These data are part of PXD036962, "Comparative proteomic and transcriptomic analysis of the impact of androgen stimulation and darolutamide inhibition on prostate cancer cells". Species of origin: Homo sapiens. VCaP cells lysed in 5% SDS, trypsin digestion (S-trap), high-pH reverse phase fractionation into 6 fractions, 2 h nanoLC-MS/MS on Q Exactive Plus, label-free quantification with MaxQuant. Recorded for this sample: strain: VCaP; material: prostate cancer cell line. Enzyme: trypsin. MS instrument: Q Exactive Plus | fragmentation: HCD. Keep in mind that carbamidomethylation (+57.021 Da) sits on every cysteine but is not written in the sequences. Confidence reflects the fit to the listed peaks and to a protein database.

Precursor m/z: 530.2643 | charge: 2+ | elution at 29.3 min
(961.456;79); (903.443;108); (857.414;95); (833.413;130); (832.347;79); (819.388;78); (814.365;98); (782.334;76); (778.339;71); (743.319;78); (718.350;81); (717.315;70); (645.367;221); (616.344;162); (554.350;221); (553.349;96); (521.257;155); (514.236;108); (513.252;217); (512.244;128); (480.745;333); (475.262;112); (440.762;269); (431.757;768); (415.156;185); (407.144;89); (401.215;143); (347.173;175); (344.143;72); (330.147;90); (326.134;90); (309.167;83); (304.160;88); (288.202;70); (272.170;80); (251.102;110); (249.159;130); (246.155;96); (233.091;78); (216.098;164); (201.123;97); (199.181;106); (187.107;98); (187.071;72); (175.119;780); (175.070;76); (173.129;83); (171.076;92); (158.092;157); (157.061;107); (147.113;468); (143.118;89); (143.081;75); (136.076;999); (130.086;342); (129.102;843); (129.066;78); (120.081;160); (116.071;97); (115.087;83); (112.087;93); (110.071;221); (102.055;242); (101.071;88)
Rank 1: (+27.99)-RDDGLSAAAR (confidence 70%)
Precursor neutral mass: 1058.514 Da
Assigned peaks: {"112.087": "immonium R-NH3", "158.092": "y1-NH3", "175.119": "y1", "246.155": "y2", "415.156": "b3", "475.262": "y5", "521.257": "precursor-H2O++", "645.367": "y7", "743.319": "b7", "814.365": "b8", "857.414": "y9-H2O"}